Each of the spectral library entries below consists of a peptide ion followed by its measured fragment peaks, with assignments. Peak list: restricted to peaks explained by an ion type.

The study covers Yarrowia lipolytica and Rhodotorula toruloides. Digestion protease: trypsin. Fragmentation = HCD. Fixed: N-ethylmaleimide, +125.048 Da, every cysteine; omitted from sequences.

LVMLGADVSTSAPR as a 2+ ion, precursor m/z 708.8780
169.095;17 (int AP)
171.111;14 (int LG)
175.119;26 (y1)
185.164;227 (a2)
213.158;340 (b2)
217.135;121 (int ML-CO)
245.130;70 (int ML)
272.170;62 (y2)
286.137;17 (int ADV)
302.153;27 (int MLG)
343.207;47 (y3)
344.199;271 (b3)
430.238;29 (y4)
457.284;30 (b4)
531.286;47 (y5)
537.280;35 (y11²⁺)
602.801;135 (y12²⁺)
618.320;178 (y6)
717.386;136 (y7)
832.411;237 (y8)
903.450;214 (y9)
960.471;999 (y10)
1073.555;360 (y11)
1204.595;342 (y12)
Estimated probability: 99%

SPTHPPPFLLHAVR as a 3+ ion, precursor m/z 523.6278
110.071;156 (immonium H)
120.080;34 (immonium F)
157.097;48 (a2)
175.119;54 (y1)
185.092;27 (b2)
195.112;21 (int PP)
235.119;27 (int HP)
239.114;72 (int TH)
241.645;206 (y4²⁺)
274.188;22 (y2)
298.187;61 (y5²⁺)
309.155;32 (b6²⁺)
345.224;146 (y3)
354.730;40 (y6²⁺)
357.682;59 (b7²⁺)
395.203;94 (a4)
405.189;57 (b4-H2O)
423.199;151 (b4)
428.583;145 (y11³⁺)
431.218;28 (b8²⁺)
462.266;63 (y12³⁺)
476.790;143 (y8²⁺)
482.283;340 (y4)
487.759;40 (b9²⁺)
494.617;87 (y13³⁺)
517.625;66 (parent-H2O³⁺)
520.250;28 (b5)
525.316;531 (y9²⁺)
552.314;27 (int PPPFL)
573.842;999 (y10²⁺)
595.367;214 (y5)
612.830;24 (b11²⁺)
617.300;20 (b6)
642.370;57 (y11²⁺)
648.342;20 (b12²⁺)
665.404;26 (int PPPFLL)
708.447;90 (y6)
855.518;54 (y7)
861.421;189 (b8)
952.567;202 (y8)
974.504;161 (b9)
1049.619;83 (y9)
1087.583;91 (b10)
1146.665;44 (y10)
Estimated probability: 98%

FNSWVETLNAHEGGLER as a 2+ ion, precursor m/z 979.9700
120.080;88 (immonium F)
159.090;144 (immonium W)
175.119;151 (y1)
531.287;208 (y5)
616.282;148 (b5-H2O)
797.386;228 (y7)
805.902;169 (y14²⁺)
868.430;341 (y8)
971.457;287 (parent-NH3²⁺)
982.477;556 (y9)
1095.557;337 (y10)
1196.608;512 (y11)
1307.629;158 (y12-H2O)
1325.650;999 (y12)
1424.722;451 (y13)
Estimated probability: 99%